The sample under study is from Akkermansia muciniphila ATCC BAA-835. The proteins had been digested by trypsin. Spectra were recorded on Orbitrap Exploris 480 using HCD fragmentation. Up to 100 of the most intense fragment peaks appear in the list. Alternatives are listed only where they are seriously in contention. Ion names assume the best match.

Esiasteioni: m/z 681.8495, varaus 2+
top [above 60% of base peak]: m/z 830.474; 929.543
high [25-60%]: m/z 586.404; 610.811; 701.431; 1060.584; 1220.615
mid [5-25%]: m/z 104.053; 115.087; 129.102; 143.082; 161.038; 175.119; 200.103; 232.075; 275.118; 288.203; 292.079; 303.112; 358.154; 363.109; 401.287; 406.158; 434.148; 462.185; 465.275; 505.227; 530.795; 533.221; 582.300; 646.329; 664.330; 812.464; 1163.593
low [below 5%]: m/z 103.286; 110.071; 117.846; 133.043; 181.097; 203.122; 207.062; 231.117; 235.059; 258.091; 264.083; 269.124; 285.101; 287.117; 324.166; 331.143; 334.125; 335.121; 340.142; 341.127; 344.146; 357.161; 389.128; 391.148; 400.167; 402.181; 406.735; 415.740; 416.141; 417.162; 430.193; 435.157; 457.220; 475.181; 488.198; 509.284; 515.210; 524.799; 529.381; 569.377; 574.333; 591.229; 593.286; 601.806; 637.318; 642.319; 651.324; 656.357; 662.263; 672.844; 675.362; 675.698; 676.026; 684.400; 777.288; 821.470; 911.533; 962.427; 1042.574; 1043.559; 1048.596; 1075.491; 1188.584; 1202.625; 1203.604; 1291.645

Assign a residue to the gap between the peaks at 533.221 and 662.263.
Peak-to-peak difference 129.042; matches glutamate (E), residue mass 129.043.

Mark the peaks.
175.119 is y1 | 288.203 is y2 | 401.287 is y3 | 529.381 is y4 | 586.404 is y5 | 701.431 is y6 | 830.474 is y7 | 415.740 is y7 2+ | 929.543 is y8 | 465.275 is y8 2+ | 1060.584 is y9 | 530.795 is y9 2+ | 1163.593 is y10 | 582.300 is y10 2+ | 1220.615 is y11 | 610.811 is y11 2+ | 1291.645 is y12 | 646.329 is y12 2+ | 143.082 is b2 | 200.103 is b3 | 303.112 is b4 | 533.221 is b6 | 662.263 is b7 | 777.288 is b8 | 1075.491 is b11 | 1188.584 is b12 | 569.377 is y5-NH3 | 684.400 is y6-NH3 | 812.464 is y7-H2O | 406.735 is y7-H2O 2+ | 911.533 is y8-H2O | 1042.574 is y9-H2O | 1043.559 is y9-NH3 | 601.806 is y11-H2O 2+ | 637.318 is y12-H2O 2+ | 285.101 is b4-H2O | 416.141 is b5-H2O | 515.210 is b6-H2O | 115.087 is a2 | 275.118 is a4 | 505.227 is a6 | 672.844 is prec-H2O 2+ | 133.043 is internal-GC-CO | 161.038 is internal-GC | 203.122 is internal-MV-CO | 207.062 is internal-CM-CO | 231.117 is internal-MV | 232.075 is internal-AGC | 235.059 is internal-CM | 292.079 is internal-GCM | 334.125 is internal-CMV | 344.146 is internal-VED | 391.148 is internal-GCMV | 430.193 is internal-EDGK | 104.053 is immonium M

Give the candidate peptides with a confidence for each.
AAGCMVEDGKILR
Confidence: 99%

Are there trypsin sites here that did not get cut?
The number of missed sites is 1: after K10.

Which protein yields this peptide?
Translation initiation factor IF-2 (infB, B2UQQ3), residues 606 to 618.